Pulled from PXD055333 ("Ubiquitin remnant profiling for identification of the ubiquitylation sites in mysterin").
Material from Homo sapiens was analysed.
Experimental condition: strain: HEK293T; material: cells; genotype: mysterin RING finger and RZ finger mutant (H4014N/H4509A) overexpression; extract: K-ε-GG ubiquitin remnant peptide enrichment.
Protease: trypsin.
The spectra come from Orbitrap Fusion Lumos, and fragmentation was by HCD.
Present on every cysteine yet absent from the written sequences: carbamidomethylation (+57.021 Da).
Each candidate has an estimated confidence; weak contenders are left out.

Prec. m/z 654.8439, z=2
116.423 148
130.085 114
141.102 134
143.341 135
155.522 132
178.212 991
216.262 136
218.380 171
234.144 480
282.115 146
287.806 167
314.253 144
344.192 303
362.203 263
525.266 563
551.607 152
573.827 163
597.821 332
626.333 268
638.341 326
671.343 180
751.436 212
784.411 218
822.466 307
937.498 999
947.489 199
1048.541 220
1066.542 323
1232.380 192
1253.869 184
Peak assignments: 234.144 = y2, 362.203 = y3, 525.266 = y4, 638.341 = y5, 751.436 = y6, 822.466 = y7, 937.498 = y8, 1066.542 = y9, 671.343 = b5, 784.411 = b6, 947.489 = b7, 130.085 = y1-NH3, 1048.541 = y9-H2O, 344.192 = a2
Putative peptide: K(gg)EDALLYQSK
Match probability: 0.99
Mods: a diglycine remnant of ubiquitin on K1
Calculated mass: 1307.6721 Da
Cleavages seen: 8 of 9
Protein: Emerin (EMD, P50402)
Position in protein: 79-88
Taxon: Homo sapiens
Precursor neutral mass: 1307.673 Da
Order not fixed by the main ion series: S9-K10